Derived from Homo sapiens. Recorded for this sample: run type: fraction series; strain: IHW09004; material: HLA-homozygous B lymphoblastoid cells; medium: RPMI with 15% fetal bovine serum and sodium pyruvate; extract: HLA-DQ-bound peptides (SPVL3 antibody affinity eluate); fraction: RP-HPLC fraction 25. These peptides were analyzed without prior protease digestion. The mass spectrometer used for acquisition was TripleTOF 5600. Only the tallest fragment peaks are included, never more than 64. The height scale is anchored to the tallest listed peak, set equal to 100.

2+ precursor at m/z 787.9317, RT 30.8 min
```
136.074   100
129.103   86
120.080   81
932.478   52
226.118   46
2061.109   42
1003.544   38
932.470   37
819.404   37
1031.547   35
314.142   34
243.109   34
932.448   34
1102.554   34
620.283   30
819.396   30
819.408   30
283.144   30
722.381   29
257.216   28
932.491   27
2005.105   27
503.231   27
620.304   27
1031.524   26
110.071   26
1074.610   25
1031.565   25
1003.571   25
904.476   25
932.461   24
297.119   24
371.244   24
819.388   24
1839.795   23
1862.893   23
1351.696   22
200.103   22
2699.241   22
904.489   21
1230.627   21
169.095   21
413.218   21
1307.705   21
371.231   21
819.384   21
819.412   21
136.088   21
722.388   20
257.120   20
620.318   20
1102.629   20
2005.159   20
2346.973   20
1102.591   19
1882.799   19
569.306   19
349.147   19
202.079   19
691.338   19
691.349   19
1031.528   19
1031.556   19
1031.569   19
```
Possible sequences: {"RQGMFAQLVAQNVL": "99%"}
Elemental formula: C69H115N21O19S
Error: +5.7 ppm
Bonds covered: 8 of 13
Protein: Tumor necrosis factor ligand superfamily member 9 (TNFSF9, P41273)
Species: Homo sapiens
Measured neutral mass: 1573.849 Da
Residues the ladder does not order: R1-M4, Q11-V13
Annotated peaks: 120.080 [imm(F)] | 620.304 [b5] | 691.338 [b6] | 722.381 [b13^2] | 819.396 [b7] | 904.489 [a8] | 932.478 [b8] | 1003.544 [a9] | 1031.547 [b9] | 1102.591 [b10] | 1102.629 [y10]